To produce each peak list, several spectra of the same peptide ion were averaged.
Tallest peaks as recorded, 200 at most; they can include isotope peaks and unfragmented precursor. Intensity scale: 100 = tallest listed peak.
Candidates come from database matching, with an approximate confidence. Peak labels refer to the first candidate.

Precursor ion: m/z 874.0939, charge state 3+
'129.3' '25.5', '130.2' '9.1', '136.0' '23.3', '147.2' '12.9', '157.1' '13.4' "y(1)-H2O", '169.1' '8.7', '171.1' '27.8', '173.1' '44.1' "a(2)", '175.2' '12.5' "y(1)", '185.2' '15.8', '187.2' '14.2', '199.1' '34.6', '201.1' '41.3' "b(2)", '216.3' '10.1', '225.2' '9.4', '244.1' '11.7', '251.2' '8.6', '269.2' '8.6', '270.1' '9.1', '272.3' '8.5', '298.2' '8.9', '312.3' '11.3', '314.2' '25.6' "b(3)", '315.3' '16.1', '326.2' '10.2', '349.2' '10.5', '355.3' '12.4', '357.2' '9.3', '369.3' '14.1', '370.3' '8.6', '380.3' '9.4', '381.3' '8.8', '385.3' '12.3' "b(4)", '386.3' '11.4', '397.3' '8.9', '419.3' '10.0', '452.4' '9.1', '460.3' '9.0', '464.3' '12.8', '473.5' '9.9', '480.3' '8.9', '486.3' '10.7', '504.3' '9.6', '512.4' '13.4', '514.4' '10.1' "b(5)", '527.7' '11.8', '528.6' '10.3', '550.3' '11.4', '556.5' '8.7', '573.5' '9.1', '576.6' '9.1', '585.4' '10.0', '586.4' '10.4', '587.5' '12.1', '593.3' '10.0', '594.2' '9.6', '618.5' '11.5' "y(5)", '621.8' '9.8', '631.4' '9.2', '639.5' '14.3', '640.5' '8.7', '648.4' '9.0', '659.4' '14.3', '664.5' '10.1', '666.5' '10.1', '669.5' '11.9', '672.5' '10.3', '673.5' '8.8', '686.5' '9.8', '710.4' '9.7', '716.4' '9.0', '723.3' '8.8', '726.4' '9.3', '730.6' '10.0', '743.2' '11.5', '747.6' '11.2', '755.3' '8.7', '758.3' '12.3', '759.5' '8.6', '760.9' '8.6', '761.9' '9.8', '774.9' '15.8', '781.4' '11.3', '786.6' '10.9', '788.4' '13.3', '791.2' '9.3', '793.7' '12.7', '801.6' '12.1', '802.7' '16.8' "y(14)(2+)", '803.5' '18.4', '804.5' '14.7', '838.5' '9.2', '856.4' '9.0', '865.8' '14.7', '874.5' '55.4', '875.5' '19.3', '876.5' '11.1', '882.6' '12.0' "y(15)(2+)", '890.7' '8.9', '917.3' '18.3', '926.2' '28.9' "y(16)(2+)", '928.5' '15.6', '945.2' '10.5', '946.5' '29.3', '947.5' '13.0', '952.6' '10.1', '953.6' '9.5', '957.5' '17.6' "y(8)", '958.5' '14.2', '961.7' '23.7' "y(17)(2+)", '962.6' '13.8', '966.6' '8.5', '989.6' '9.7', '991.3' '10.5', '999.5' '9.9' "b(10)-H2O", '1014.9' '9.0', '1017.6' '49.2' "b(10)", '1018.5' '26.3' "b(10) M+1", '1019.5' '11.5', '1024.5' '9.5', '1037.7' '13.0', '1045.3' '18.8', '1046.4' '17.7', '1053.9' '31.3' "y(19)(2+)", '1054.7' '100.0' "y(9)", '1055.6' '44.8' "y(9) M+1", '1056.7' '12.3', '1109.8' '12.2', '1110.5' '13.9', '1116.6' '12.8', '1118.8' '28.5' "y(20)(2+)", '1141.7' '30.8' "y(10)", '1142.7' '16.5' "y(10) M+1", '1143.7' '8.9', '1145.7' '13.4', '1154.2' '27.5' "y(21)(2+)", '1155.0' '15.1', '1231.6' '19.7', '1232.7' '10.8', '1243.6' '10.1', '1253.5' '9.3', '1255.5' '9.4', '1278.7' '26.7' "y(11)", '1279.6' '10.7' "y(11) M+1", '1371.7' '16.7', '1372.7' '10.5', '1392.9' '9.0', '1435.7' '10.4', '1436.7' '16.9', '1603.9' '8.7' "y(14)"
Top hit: SLLAEGQASC(+57.02)PDIHSPPLELNSER
Confidence in the match: high
Modified residues: carbamidomethylation on C10

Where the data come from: Origin (species): Zea mays. Fragmented by HCD. Expect fragment mass errors of up to 0.5 m/z.